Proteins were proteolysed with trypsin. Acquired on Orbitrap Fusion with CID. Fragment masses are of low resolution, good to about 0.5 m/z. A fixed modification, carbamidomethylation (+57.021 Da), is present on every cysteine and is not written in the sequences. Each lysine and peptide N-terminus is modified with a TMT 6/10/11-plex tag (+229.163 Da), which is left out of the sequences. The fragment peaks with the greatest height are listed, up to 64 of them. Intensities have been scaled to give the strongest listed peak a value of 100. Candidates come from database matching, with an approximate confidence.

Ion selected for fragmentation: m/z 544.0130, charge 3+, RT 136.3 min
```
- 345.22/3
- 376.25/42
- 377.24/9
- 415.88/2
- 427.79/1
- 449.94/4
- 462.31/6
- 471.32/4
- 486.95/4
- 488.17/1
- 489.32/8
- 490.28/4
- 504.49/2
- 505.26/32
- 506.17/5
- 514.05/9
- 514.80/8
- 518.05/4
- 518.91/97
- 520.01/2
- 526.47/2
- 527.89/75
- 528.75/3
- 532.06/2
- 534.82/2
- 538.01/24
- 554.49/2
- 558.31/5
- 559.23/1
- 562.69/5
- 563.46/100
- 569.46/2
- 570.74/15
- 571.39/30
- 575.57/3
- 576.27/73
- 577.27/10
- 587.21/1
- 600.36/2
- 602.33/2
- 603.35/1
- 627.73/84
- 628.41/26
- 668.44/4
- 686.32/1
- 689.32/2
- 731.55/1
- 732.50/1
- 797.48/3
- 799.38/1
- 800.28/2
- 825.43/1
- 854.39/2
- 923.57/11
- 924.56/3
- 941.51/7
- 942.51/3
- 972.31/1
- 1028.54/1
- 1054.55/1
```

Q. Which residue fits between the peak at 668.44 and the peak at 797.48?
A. With a residue mass of 129.04, glutamate (E) matches the gap of 129.04.

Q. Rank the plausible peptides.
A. LLLVEGSIAEK
Certainty: 99%
Alternatives: none in contention

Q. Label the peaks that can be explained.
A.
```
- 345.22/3 y4(2+)
- 376.25/42 y1
- 377.24/9 y1 isotope
- 415.88/2 n/a
- 427.79/1 n/a
- 449.94/4 n/a
- 462.31/6 b7-18(2+)
- 471.32/4 b7(2+)
- 486.95/4 n/a
- 488.17/1 n/a
- 489.32/8 n/a
- 490.28/4 n/a
- 504.49/2 n/a
- 505.26/32 y2
- 506.17/5 y2 isotope
- 514.05/9 n/a
- 514.80/8 n/a
- 518.05/4 n/a
- 518.91/97 b8-18(2+)
- 520.01/2 n/a
- 526.47/2 n/a
- 527.89/75 b8(2+)
- 528.75/3 n/a
- 532.06/2 n/a
- 534.82/2 n/a
- 538.01/24 precursor-18(3+)
- 554.49/2 n/a
- 558.31/5 y3-18
- 559.23/1 y3-18 isotope
- 562.69/5 n/a
- 563.46/100 b9(2+)
- 569.46/2 b3
- 570.74/15 n/a
- 571.39/30 n/a
- 575.57/3 n/a
- 576.27/73 y3
- 577.27/10 y3 isotope
- 587.21/1 n/a
- 600.36/2 n/a
- 602.33/2 n/a
- 603.35/1 n/a
- 627.73/84 b10(2+)
- 628.41/26 n/a
- 668.44/4 b4
- 686.32/1 n/a
- 689.32/2 n/a
- 731.55/1 n/a
- 732.50/1 n/a
- 797.48/3 b5
- 799.38/1 n/a
- 800.28/2 n/a
- 825.43/1 n/a
- 854.39/2 n/a
- 923.57/11 b7-18
- 924.56/3 b7-18 isotope
- 941.51/7 b7
- 942.51/3 b7 isotope
- 972.31/1 n/a
- 1028.54/1 n/a
- 1054.55/1 n/a
```

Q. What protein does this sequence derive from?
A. Secreted frizzled-related protein 3 (FRZB, Q92765), residues 267 to 277.